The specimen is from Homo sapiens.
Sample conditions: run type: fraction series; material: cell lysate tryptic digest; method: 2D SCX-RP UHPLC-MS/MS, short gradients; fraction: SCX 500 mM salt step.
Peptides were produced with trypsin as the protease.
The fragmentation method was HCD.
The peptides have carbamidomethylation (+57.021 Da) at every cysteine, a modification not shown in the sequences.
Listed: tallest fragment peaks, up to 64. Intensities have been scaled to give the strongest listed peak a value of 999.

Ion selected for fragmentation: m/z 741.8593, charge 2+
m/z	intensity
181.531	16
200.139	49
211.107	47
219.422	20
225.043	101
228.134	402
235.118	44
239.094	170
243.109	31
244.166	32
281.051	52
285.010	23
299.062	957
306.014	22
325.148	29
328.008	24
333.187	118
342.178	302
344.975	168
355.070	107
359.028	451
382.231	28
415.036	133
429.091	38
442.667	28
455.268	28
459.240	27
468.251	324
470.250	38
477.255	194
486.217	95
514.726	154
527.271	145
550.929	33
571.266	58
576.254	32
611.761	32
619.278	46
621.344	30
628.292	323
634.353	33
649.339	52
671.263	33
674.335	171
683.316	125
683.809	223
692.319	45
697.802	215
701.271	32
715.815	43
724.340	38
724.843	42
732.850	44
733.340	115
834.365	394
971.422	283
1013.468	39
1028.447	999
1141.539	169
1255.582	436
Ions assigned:
y3 +SAR	333.19
y4 +H	470.25
y5 +G	527.27
y6 +F	674.34
y7 +C	834.37
y8 +H	971.42
y8²⁺	486.22
y9 +G	1028.45
y9²⁺	514.73
y10 +I	1141.54
y10²⁺	571.27
y11 +N	1255.58
y11²⁺	628.29
y12²⁺ +Q	692.32
b2 +VQ	228.13
b3 +N	342.18
b4 +I	455.27
b6 +GH	649.34
b9 +CFG	1013.47
b11²⁺ +HS	619.28
y12-H2O²⁺	683.32
y12-NH3²⁺	683.81
b2-NH3	211.11
b3-NH3	325.15
a2	200.14
a6	621.34
precursor-H2O²⁺	732.85
precursor-NH3²⁺	733.34
int QN	243.11
Leading candidate: VQNIGHCFGHSAR
ID confidence: 99%
Could also be: none close
Modifications: only the fixed ones
Explained intensity: 59%
Bonds covered: 11 of 12
Taxon: Homo sapiens
Observed mass: 1481.704 Da